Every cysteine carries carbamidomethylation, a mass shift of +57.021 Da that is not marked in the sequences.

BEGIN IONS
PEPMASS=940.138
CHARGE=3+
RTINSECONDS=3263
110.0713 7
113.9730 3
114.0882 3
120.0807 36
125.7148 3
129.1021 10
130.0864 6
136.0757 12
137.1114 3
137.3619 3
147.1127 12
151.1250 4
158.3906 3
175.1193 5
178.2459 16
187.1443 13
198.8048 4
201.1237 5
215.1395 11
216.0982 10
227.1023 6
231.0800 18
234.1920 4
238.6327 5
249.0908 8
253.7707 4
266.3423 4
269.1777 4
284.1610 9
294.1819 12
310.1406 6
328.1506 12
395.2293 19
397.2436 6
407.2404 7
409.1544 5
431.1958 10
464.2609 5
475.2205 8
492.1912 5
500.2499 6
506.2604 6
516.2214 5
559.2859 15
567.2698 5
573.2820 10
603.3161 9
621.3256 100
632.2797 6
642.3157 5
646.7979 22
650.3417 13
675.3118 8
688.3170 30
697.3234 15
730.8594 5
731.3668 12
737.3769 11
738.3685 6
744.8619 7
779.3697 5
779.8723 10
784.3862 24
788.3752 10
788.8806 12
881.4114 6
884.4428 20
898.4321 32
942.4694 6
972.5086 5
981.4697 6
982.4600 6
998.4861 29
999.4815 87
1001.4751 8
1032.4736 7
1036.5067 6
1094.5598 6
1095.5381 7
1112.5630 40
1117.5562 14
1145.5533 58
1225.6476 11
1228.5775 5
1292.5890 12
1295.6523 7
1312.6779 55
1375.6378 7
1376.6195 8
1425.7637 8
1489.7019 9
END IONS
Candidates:
1. IGVHGWSFGGFM[Oxidation]TISLLTNYPETFK (firm, 99%)
Calculated mass: 2817.3836 Da | Bonds covered: 19 of 24
Fragment assignments: y5 621.3256 | y8 999.4815 | b11 1145.5533 | y11 1312.6779 | y9 1112.5630 | immonium F 120.0807 | y7 898.4321 | b13-H2O++ 688.3170 | b10 998.4861 | y6 784.3862 | b12++ 646.7979 | b8 884.4428 | y3 395.2293 | M[Oxidation]T-H2O internal 231.0800 | b13++ 697.3234 | a11 1117.5562 | b6 650.3417 | TI-CO internal 187.1443 | y2 294.1819 | b12 1292.5890 | b15-H2O++ isotope 788.8806 | immonium Y 136.0757 | PET internal 328.1506 | y1 147.1127 | y10 1225.6476 | TI internal 215.1395 | b7 737.3769 | b11++ 573.2820 | y1-H2O 129.1021 | b15-H2O++ 788.3752 | TN internal 216.0982 | y5-H2O 603.3161 | y12 1425.7637 | M[Oxidation]T internal 249.0908 | PETF internal 475.2205 | b13-H2O 1375.6378 | y9-NH3 1095.5381 | b14-H2O++ 744.8619 | immonium H 110.0713 | b4 407.2404 | y11-NH3 1295.6523 | PE internal 227.1023 | y8-NH3 982.4600 | y8-H2O 981.4697 | PET-H2O internal 310.1406 | y7-NH3 881.4114 | y4-H2O 506.2604 | y1-NH3 130.0864 | y9-H2O 1094.5598 | GGFM[Oxidation] internal 409.1544 | b5 464.2609 | IS internal 201.1237

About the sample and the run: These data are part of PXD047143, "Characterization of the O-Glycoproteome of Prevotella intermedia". Sample: Prevotella intermedia ATCC 25611 = DSM 20706. Proteins were digested with trypsin. Instrument for these spectra: Orbitrap Fusion Lumos.